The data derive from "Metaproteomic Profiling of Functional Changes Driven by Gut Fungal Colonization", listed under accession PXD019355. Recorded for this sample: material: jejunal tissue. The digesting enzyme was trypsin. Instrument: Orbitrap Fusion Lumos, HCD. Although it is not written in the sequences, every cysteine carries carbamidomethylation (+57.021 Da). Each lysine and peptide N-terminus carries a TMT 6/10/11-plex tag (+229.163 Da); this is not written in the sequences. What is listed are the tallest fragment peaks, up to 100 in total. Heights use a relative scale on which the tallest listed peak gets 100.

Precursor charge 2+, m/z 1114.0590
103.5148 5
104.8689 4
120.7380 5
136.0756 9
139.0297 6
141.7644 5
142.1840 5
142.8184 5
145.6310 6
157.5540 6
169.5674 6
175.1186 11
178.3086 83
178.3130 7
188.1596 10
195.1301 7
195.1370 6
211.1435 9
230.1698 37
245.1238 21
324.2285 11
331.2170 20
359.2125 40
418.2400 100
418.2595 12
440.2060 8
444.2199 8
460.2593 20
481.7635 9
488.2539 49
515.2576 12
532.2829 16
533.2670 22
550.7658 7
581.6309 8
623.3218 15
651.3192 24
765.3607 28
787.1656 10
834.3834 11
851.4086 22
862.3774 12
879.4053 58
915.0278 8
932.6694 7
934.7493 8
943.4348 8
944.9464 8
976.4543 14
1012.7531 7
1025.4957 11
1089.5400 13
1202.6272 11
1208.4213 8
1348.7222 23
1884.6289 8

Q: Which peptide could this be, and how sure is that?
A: EEYNNPLIYVTEN[+0.9840]GVSR
Conf.: fairly confident, 95%

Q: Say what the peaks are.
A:
175.1186: y1
418.2400: y4
533.2670: y5
1025.4957: y9
1348.7222: y12
359.2125: b1
488.2539: b2
651.3192: b3
765.3607: b4
879.4053: b5
976.4543: b6
1089.5400: b7
1202.6272: b8
245.1238: y2-NH3
515.2576: y5-H2O
862.3774: b5-NH3
331.2170: a1
460.2593: a2
623.3218: a3
851.4086: a5
211.1435: int. PL
324.2285: int. PLI
136.0756: imm Y
230.1698: whole tag

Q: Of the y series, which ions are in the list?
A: y1, y4, y5, y9 and y12.

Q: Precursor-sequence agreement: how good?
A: Referenced to the computed m/z of 1114.0576, the error is +1.2 ppm.